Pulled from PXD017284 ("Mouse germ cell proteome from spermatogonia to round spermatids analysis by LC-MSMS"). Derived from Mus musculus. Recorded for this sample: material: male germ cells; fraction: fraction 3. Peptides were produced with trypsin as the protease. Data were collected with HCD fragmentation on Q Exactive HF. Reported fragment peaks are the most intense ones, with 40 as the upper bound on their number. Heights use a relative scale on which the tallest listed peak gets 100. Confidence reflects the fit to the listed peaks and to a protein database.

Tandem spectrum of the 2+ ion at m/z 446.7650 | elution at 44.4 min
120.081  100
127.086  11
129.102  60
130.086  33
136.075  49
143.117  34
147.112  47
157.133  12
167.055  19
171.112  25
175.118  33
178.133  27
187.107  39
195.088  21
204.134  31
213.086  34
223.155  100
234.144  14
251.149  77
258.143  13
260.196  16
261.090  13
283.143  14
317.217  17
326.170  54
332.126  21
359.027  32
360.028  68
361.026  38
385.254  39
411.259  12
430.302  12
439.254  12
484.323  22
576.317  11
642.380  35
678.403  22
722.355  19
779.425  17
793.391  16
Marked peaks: y1 at 147.112, y2 at 204.134, y3 at 317.217, y4 at 430.302, y6 at 642.380, b2 at 251.149, b5 at 576.317, y1-H2O at 129.102, y1-NH3 at 130.086, y2-NH3 at 187.107, a2 at 223.155, internal LPD at 326.170, internal LPDL at 439.254
Peptide matches: {"HLPDLLGK": "99%"}
Mods: none | Formula: C41H69N11O11 | Monoisotopic mass: 891.5178 Da | Matched intensity: 42% | Bond coverage: 5 of 7 | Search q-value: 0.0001 | Protein match: HEAT repeat-containing protein 6 (Heatr6, Q6P1G0) | Species: Mus musculus | Neutral mass: 891.515 Da